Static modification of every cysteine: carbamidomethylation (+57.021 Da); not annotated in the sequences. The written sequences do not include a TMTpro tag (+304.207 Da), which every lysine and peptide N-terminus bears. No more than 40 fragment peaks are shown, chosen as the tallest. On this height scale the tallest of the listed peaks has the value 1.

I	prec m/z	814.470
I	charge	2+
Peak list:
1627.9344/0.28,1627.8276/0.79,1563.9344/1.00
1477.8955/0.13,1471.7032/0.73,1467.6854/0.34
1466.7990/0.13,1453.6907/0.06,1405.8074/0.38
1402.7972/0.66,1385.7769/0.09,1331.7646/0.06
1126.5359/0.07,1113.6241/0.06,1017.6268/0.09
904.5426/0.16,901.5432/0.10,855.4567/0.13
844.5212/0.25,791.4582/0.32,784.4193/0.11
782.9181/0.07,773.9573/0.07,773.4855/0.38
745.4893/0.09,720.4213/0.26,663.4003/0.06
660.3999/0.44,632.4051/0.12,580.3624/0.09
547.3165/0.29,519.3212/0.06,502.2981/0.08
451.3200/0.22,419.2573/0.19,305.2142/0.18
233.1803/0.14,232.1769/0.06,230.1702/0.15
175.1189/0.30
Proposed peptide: NQLIAGM(ox)EK, probability 99%
Modified residues: oxidation on M7
Elemental formula: C58[13C]14H124N14[15N]4O21S
Intensity explained: 42%
Cleavages seen: 8 of 8
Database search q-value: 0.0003
Protein: peptidylprolyl isomerase (FKBP9, A0A9F2QZL5)
Location: 100-108
Protein's organism: Python bivittatus
Neutral mass: 1626.925 Da
Explained peaks: whole tag (305.2142), b1 (419.2573), y1 (451.3200), a2 (519.3212), b2 (547.3165), y2 (580.3624), a3 (632.4051), b3 (660.3999), y3-CH4SO (663.4003), y4-CH4SO (720.4213), a4 (745.4893), b4 (773.4855), y4 (784.4193), y5-CH4SO (791.4582), b5 (844.5212), y5 (855.4567), b6 (901.5432), y6-CH4SO (904.5426), y7-CH4SO (1017.6268), b8-CH4SO (1113.6241), prec (1627.9344)

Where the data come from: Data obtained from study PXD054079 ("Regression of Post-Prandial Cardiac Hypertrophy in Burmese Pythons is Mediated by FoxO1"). Source organism: Python bivittatus. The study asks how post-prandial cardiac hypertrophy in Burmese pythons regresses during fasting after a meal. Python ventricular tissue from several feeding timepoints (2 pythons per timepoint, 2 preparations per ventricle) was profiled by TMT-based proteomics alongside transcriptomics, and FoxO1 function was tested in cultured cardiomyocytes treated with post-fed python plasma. Experimental condition: material: heart ventricle tissue; mixed: pooled feeding timepoints (TMT multiplex). Peptides were produced with trypsin as the protease. For these measurements the instrument was Q Exactive HF-X. The software merged each recognised isotope cluster into one peak at charge 1.